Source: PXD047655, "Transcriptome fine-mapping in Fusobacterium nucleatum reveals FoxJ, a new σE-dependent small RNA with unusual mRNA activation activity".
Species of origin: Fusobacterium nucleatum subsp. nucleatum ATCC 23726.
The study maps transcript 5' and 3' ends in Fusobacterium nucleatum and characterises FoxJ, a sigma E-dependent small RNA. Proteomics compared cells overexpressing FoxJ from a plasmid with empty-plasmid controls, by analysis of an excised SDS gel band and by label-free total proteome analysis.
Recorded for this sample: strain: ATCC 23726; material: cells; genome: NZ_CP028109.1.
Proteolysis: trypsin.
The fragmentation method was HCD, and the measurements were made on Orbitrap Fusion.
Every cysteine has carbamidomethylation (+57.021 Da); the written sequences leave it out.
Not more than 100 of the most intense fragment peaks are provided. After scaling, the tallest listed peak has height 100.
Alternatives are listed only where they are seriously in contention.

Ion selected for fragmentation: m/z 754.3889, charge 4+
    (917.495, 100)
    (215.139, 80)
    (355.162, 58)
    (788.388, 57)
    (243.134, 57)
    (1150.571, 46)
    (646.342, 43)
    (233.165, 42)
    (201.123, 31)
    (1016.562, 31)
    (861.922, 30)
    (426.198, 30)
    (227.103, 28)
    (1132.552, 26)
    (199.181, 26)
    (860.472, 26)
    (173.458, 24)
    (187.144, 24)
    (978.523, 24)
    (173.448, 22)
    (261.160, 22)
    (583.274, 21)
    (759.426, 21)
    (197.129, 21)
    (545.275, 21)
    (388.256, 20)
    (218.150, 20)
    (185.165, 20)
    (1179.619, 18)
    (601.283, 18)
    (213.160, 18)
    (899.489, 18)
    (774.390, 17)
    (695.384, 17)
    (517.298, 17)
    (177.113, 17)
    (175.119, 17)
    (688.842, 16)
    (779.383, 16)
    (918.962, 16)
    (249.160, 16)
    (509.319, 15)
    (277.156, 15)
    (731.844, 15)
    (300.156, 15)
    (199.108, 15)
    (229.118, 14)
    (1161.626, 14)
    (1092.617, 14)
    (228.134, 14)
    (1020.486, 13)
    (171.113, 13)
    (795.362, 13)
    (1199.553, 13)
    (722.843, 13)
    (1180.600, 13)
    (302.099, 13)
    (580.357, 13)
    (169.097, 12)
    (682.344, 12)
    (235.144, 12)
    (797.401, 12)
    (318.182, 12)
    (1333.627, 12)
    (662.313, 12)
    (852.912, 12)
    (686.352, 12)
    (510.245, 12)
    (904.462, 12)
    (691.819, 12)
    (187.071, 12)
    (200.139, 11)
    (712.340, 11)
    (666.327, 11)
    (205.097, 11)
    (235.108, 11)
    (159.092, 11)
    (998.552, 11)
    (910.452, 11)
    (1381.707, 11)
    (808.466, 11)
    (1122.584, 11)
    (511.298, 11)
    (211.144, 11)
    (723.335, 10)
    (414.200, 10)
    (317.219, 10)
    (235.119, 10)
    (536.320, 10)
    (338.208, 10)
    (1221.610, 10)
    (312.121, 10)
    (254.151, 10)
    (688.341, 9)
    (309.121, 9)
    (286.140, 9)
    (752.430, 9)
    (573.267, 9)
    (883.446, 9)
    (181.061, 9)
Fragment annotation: [(171.113, "int(AV)"), (187.071, "int(EG)"), (199.108, "int(PE-CO)"), (200.139, "y2-H2O"), (201.123, "y2-NH3"), (211.144, "int(IP)"), (215.139, "a2"), (218.150, "y2"), (227.103, "int(PE)"), (229.118, "int(DI)"), (233.165, "int(FL-CO)"), (243.134, "b2"), (249.160, "int(LY-CO)"), (261.160, "int(FL)"), (277.156, "int(LY)"), (300.156, "int(LEG)"), (317.219, "y3"), (338.208, "b3-H2O"), (355.162, "int(PEQ)"), (388.256, "y4"), (426.198, "int(PEQA)"), (510.245, "b9-H2O++"), (517.298, "y5"), (573.267, "int(PEQAF)"), (646.342, "y6"), (686.352, "int(PEQAFL)"), (688.842, "b12++"), (759.426, "y7"), (779.383, "b14-H2O++"), (788.388, "b14++"), (852.912, "b15-H2O++"), (860.472, "y8"), (861.922, "b15++"), (899.489, "y9-H2O"), (904.462, "b8-H2O"), (917.495, "y9"), (998.552, "y10-H2O"), (1016.562, "y10"), (1122.584, "a10"), (1150.571, "b10"), (1161.626, "y11-H2O"), (1179.619, "y11")]
Best candidate: EILEGKHDDIPEQAFLYVGTIEEAVAK
Est. probability: 0.99
Next best: none close
PTMs: none
Chemical formula: C136H212N32O45
Calculated monoisotopic mass: 3013.5284 Da
Error: -0.6 ppm
Intensity explained: 57%
Backbone bonds with an ion: 15 of 26
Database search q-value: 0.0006
Protein match: ATP synthase subunit beta (atpD, Q8RGE2)
Position in protein: 430-456
Organism: Fusobacterium nucleatum
Measured neutral mass: 3013.526 Da